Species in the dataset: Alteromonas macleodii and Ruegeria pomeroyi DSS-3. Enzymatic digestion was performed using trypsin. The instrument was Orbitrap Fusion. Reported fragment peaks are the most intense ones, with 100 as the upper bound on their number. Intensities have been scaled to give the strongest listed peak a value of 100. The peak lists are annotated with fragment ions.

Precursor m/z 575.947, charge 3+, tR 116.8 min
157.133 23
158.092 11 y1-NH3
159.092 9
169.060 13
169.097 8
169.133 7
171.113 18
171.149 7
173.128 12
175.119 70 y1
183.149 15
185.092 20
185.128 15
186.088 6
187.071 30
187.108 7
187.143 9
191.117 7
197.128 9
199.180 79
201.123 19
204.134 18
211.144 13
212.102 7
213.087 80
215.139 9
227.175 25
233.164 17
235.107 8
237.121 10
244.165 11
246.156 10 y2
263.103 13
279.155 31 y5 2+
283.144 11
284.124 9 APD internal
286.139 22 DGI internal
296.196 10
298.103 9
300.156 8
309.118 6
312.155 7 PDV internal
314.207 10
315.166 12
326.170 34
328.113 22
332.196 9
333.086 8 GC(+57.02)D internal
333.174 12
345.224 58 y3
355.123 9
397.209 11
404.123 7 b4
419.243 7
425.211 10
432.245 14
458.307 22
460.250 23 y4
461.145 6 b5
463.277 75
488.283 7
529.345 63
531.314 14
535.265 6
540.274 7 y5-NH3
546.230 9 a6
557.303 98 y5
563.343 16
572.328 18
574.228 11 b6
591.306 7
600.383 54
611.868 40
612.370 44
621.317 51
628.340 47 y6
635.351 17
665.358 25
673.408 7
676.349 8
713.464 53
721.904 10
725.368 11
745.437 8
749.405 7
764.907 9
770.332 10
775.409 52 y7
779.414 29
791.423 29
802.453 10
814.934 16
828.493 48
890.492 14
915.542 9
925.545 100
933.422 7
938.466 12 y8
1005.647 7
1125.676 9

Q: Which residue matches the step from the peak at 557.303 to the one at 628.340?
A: The gap comes to 71.037. The residue that fits is alanine (A), residue mass 71.037.

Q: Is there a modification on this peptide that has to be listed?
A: Yes, namely carbamidomethylation on C3.

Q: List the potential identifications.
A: AGC(+57.02)DGILTYFAPDVAR
Assignment confidence: 99%

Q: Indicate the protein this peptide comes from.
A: Delta-aminolevulinic acid dehydratase (hemB, Q5LRP9, Ruegeria pomeroyi), residues 313 to 328.